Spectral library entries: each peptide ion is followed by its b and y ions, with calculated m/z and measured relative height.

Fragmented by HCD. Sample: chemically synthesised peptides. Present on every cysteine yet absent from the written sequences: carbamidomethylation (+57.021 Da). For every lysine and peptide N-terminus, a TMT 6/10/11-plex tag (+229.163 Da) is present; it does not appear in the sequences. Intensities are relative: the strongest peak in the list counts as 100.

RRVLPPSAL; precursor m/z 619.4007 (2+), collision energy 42
132.102 ... 17 <y1>
203.139 ... 14 <y2>
377.766 ... 9 <b4(2+)>
386.271 ... 12 <b1>
387.224 ... 29 <y4>
426.292 ... 17 <b5(2+)>
474.819 ... 19 <b6(2+)>
484.277 ... 100 <y5>
518.335 ... 18 <b7(2+)>
553.853 ... 12 <b8(2+)>
641.441 ... 6 <b3>
754.525 ... 10 <b4>
852.530 ... 6 <y8>

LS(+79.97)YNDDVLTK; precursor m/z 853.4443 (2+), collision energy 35
343.254 ... 100 <b1>
376.276 ... 93 <y1>
477.323 ... 89 <y2>
510.253 ... 11 <b2>
590.407 ... 67 <y3>
689.476 ... 79 <y4>
1017.413 ... 11 <b6>
1033.573 ... 23 <y7>
1196.636 ... 27 <y8>

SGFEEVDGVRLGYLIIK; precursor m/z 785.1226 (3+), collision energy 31
317.202 ... 3 <b1>
374.224 ... 1 <b2>
376.276 ... 11 <y1>
489.360 ... 7 <y2>
521.292 ... 2 <b3>
602.444 ... 6 <y3>
602.903 ... 1 <y8(2+)>
650.335 ... 4 <b4>
653.335 ... 6 <b10(2+)>
680.948 ... 100 <y10(2+)>
709.878 ... 2 <b11(2+)>
715.528 ... 3 <y4>
787.995 ... 7 <y12(2+)>
819.920 ... 2 <b13(2+)>
852.516 ... 5 <y13(2+)>
876.462 ... 3 <b14(2+)>
878.446 ... 2 <b6>
917.038 ... 2 <y14(2+)>
933.004 ... 5 <b15(2+)>
935.613 ... 4 <y6>
989.546 ... 5 <b16(2+)>
990.572 ... 4 <y15(2+)>
993.473 ... 45 <b7>
1019.083 ... 4 <y16(2+)>
1048.697 ... 4 <y7>
1050.494 ... 2 <b8>
1149.562 ... 2 <b9>

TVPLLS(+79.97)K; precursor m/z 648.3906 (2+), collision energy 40
331.218 ... 100 <b1>
376.276 ... 26 <y1>
430.286 ... 83 <b2>
527.339 ... 4 <b3>
640.423 ... 14 <b4>
753.507 ... 4 <b5>

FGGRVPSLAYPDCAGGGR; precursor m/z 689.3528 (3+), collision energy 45
175.119 ... 52 <y1>
232.140 ... 6 <y2>
289.162 ... 5 <y3>
324.195 ... 29 <b4(2+)>
346.183 ... 14 <y4>
377.239 ... 9 <b1>
417.220 ... 17 <y5>
434.260 ... 10 <b2>
465.772 ... 15 <b7(2+)>
491.282 ... 18 <b3>
522.314 ... 14 <b8(2+)>
557.832 ... 28 <b9(2+)>
577.251 ... 100 <y6>
639.364 ... 13 <b10(2+)>
647.383 ... 7 <b4>
692.278 ... 18 <y7>
745.404 ... 19 <b12(2+)>
789.331 ... 45 <y8>
889.448 ... 14 <b15(2+)>
930.536 ... 10 <b7>
952.394 ... 11 <y9>
1023.431 ... 13 <y10>
1043.620 ... 4 <b8>
1114.657 ... 8 <b9>
1136.515 ... 6 <y11>
1223.547 ... 4 <y12>
1320.600 ... 17 <y13>
1419.669 ... 4 <y14>

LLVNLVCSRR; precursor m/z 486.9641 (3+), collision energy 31
166.114 ... 2 <y2(2+)>
175.119 ... 53 <y1>
209.630 ... 8 <y3(2+)>
289.645 ... 9 <y4(2+)>
331.220 ... 2 <y2>
339.179 ... 11 <y5(2+)>
343.254 ... 15 <b1>
395.721 ... 9 <y6(2+)>
418.252 ... 8 <y3>
452.743 ... 7 <y7(2+)>
456.338 ... 47 <b2>
502.277 ... 6 <y8(2+)>
555.407 ... 38 <b3>
558.819 ... 19 <y9(2+)>
578.283 ... 37 <y4>
642.887 ... 40 <b9(2+)>
669.450 ... 100 <b4>
677.351 ... 12 <y5>
782.534 ... 47 <b5>
790.435 ... 2 <y6>
881.602 ... 7 <b6>
1041.633 ... 1 <b7>
1128.665 ... 1 <b8>

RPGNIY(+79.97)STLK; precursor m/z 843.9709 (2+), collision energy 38
376.276 ... 55 <y1>
386.271 ... 100 <b1>
489.360 ... 16 <y2>
540.346 ... 6 <b3>
590.407 ... 6 <y3>
651.339 ... 4 <y9(2+)>
654.388 ... 9 <b4>
677.440 ... 8 <y4>
920.469 ... 6 <y5>
1033.553 ... 4 <y6>
1097.534 ... 2 <b7>
1147.596 ... 5 <y7>
1198.582 ... 2 <b8>
1301.670 ... 32 <y9>
1311.666 ... 5 <b9>

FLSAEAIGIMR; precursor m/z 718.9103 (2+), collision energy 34
175.119 ... 74 <y1>
306.159 ... 9 <y2>
377.239 ... 100 <b1>
419.243 ... 3 <y3>
476.265 ... 15 <y4>
490.323 ... 53 <b2>
577.355 ... 24 <b3>
589.349 ... 8 <y5>
648.392 ... 17 <b4>
660.386 ... 56 <y6>
777.434 ... 59 <b5>
789.429 ... 15 <y7>
848.472 ... 65 <b6>
860.466 ... 23 <y8>
947.498 ... 63 <y9>
961.556 ... 26 <b7>
1018.577 ... 56 <b8>
1060.582 ... 60 <y10>
1131.661 ... 20 <b9>
1262.702 ... 13 <b10>

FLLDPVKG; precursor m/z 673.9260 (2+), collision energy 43
377.239 ... 71 <b1>
433.297 ... 38 <y2>
490.323 ... 43 <b2>
532.366 ... 8 <y3>
603.407 ... 15 <b3>
629.418 ... 100 <y4>
636.410 ... 1 <b7(2+)>
718.434 ... 61 <b4>
744.445 ... 8 <y5>
815.486 ... 2 <b5>
857.529 ... 4 <y6>
914.555 ... 2 <b6>
970.613 ... 3 <y7>

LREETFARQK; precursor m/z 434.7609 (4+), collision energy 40
250.181 ... 36 <b2(2+)>
314.703 ... 21 <b3(2+)>
330.721 ... 5 <y3(2+)>
343.254 ... 49 <b1>
366.240 ... 45 <y4(2+)>
376.276 ... 100 <y1>
379.224 ... 52 <b4(2+)>
411.570 ... 29 <b8(3+)>
429.748 ... 64 <b5(2+)>
439.774 ... 49 <y5(2+)>
490.298 ... 80 <y6(2+)>
503.282 ... 69 <b6(2+)>
504.334 ... 60 <y2>
538.801 ... 45 <b7(2+)>
554.819 ... 24 <y7(2+)>
616.851 ... 9 <b8(2+)>
619.341 ... 23 <y8(2+)>
680.880 ... 7 <b9(2+)>
858.488 ... 8 <b5>
1005.557 ... 5 <b6>

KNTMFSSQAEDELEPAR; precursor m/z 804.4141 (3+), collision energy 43
175.119 ... 92 <y1>
246.156 ... 5 <y2>
294.218 ... 9 <b1(2+)>
343.209 ... 100 <y3>
351.239 ... 20 <b2(2+)>
401.763 ... 61 <b3(2+)>
467.283 ... 49 <b4(2+)>
472.251 ... 10 <y4>
540.817 ... 28 <b5(2+)>
584.333 ... 29 <b6(2+)>
585.336 ... 33 <y5>
587.428 ... 16 <b1>
627.849 ... 14 <b7(2+)>
691.879 ... 16 <b8(2+)>
701.471 ... 8 <b2>
714.378 ... 45 <y6>
727.397 ... 8 <b9(2+)>
802.519 ... 9 <b3>
829.405 ... 17 <y7>
849.432 ... 10 <b11(2+)>
933.559 ... 10 <b4>
958.448 ... 6 <y8>
1029.485 ... 18 <y9>
1157.543 ... 6 <y10>
1244.575 ... 7 <y11>
1478.676 ... 6 <y13>

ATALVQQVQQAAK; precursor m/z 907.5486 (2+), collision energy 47
301.207 ... 41 <b1>
376.276 ... 22 <y1>
402.255 ... 64 <b2>
447.313 ... 16 <y2>
473.292 ... 100 <b3>
518.350 ... 12 <y3>
586.376 ... 73 <b4>
646.409 ... 5 <y4>
685.445 ... 28 <b5>
757.449 ... 3 <y12(2+)>
774.467 ... 3 <y5>
813.503 ... 12 <b6>
873.536 ... 2 <y6>
941.562 ... 6 <b7>
1040.630 ... 1 <b8>

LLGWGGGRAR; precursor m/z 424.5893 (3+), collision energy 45
175.119 ... 41 <y1>
246.156 ... 21 <y2>
258.654 ... 3 <y5(2+)>
287.164 ... 5 <y6(2+)>
343.254 ... 100 <b1>
380.204 ... 5 <y7(2+)>
402.257 ... 2 <y3>
408.715 ... 8 <y8(2+)>
456.338 ... 39 <b2>
465.257 ... 6 <y9(2+)>
513.360 ... 32 <b3>
516.300 ... 3 <y5>
573.322 ... 14 <y6>
759.401 ... 2 <y7>
816.422 ... 7 <y8>
929.506 ... 2 <y9>

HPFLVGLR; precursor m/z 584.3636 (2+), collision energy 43
175.119 ... 56 <y1>
288.203 ... 6 <y2>
345.224 ... 11 <y3>
362.721 ... 10 <b4(2+)>
367.229 ... 87 <b1>
412.255 ... 1 <b5(2+)>
440.766 ... 1 <b6(2+)>
444.293 ... 10 <y4>
464.282 ... 5 <b2>
557.377 ... 9 <y5>
611.350 ... 19 <b3>
704.445 ... 7 <y6>
724.434 ... 12 <b4>
801.498 ... 100 <y7>
823.503 ... 3 <b5>
880.524 ... 6 <b6>